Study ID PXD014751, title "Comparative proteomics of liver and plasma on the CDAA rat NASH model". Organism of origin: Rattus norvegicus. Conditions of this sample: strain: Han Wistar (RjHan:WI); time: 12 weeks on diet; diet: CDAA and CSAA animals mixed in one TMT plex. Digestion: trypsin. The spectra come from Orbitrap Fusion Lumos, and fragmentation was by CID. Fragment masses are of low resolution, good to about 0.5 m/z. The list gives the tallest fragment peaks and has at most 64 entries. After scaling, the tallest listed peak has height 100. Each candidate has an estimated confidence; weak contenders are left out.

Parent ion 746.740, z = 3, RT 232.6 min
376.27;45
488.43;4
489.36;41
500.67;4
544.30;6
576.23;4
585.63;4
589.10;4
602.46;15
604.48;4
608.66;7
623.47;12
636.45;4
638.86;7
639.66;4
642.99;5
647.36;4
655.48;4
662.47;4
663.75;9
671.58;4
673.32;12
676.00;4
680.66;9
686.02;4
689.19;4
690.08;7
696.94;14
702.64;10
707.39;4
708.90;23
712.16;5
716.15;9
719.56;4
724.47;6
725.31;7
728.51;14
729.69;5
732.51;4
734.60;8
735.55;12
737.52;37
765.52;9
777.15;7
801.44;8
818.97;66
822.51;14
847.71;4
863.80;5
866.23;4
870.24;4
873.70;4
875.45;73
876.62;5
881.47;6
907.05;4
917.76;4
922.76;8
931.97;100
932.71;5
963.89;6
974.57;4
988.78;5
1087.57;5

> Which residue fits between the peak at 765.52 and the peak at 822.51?
The step is 56.99; glycine (G) has residue mass 57.02 and matches it.

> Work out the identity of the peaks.
376.27 y1, 489.36 y2, 602.46 y3, 765.52 y4, 822.51 y5, 974.57 b6, 1087.57 b7, 708.90 b10^2, 737.52 b11^2, 818.97 b12^2, 875.45 b13^2, 931.97 b14^2, 728.51 b11-H2O^2, 673.32 b9^2 or a4

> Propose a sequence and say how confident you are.
(tmt)-DVQEC(cam)ILEEAGYLIK(tmt)
Match confidence: 99%

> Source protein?
Cytochrome P450 2A2 (Cyp2a2, P15149), residues 143 to 157.

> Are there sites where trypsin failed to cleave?
No site was missed.

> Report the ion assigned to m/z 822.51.
m/z 822.51 is identified as y5, representing the last 5 residues (GYLIK), charge 1+.

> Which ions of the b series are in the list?
b6, b7, b10, b11, b12, b13 and b14.